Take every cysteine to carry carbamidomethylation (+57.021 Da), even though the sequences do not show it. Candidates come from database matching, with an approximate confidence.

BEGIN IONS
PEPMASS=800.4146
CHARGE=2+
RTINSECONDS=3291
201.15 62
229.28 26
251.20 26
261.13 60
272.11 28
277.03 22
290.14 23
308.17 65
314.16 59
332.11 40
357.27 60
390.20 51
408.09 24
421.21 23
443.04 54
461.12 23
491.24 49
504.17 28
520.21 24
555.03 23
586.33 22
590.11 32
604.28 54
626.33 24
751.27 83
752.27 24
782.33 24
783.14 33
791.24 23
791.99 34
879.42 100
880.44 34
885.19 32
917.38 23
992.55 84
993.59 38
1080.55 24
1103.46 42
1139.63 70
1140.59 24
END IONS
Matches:
1) EAMEFLQFLTSKR (99%)
PTMs: none
Elemental formula: C72H114N18O21S
Precursor error: +1.2 ppm
Source protein: Uncharacterized ABC transporter extracellular-binding protein YurO (yurO, O32156)
Species: Bacillus subtilis
Order not fixed by the main ion series: E1-A2, S11-R13
What each peak is: 390.20 = y3 +SKR, 491.24 = y4 +T, 604.28 = y5 +L, 751.27 = y6 +F, 879.42 = y7 +Q, 992.55 = y8 +L, 1139.63 = y9 +F, 201.15 = b2 +EA, 332.11 = b3 +M, 461.12 = b4 +E, 586.33 = y5-H2O, 314.16 = b3-H2O, 443.04 = b4-H2O, 590.11 = b5-H2O, 791.24 = parent-H2O 2+, 752.27 = y6 13C, 880.44 = y7 13C, 993.59 = y8 13C, 1140.59 = y9 13C

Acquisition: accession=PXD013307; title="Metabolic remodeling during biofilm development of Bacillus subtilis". Sample source (organism): Bacillus subtilis subsp. subtilis NCIB 3610 = ATCC 6051 = DSM 10. The proteins had been digested by trypsin. Fragmentation used: HCD. Low-resolution MS/MS; allow 0.5 m/z on fragment masses.